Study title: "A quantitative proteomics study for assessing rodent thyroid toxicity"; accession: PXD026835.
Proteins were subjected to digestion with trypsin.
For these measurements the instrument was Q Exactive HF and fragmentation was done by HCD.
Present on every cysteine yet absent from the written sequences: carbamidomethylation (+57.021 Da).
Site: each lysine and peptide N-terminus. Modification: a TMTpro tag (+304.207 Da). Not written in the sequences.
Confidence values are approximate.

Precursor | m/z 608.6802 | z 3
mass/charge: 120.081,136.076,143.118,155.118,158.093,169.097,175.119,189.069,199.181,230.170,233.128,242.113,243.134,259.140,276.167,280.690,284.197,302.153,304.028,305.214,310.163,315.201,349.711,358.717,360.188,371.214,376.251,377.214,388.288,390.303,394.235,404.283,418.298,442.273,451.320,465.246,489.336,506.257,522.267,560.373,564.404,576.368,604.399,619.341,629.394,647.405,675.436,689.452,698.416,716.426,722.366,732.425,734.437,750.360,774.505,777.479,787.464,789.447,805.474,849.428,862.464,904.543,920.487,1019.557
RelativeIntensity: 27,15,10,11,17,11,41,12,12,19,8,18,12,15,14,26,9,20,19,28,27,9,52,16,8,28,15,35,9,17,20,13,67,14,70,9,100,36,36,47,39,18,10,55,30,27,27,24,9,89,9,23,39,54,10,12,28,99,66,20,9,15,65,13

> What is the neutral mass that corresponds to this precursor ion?
That works out to 1823.019 Da: (m/z − 1.00728) × 3.

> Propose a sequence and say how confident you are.
1. IAASSAVMGLIETTR (99%)

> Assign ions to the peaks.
{"y1-NH3+": 158.093, "y1+": 175.119, "internal MG": 189.069, "internal IE": 243.134, "y2-NH3+": 259.140, "y2+": 276.167, "internal GLI": 284.197, "internal AVM": 302.153, "cleaved tag": 305.214, "y3-NH3+": 360.188, "y3+": 377.214, "a1+": 390.303, "b1+": 418.298, "b2+": 489.336, "y4+": 506.257, "b3+": 560.373, "y5+": 619.341, "b4-H2O+": 629.394, "b4+": 647.405, "b5-H2O+": 716.426, "y6+": 732.425, "b5+": 734.437, "a6+": 777.479, "b6-H2O+": 787.464, "y7+": 789.447, "b6+": 805.474, "b7+": 904.543, "y8+": 920.487, "y9+": 1019.557}

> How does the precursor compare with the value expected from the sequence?
Computed m/z 608.6789, giving +2.2 ppm error.

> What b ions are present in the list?
b1, b2, b3, b4, b5, b6 and b7.

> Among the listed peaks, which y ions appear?
y1, y2, y3, y4, y5, y6, y7, y8 and y9.

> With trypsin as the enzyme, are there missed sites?
Zero.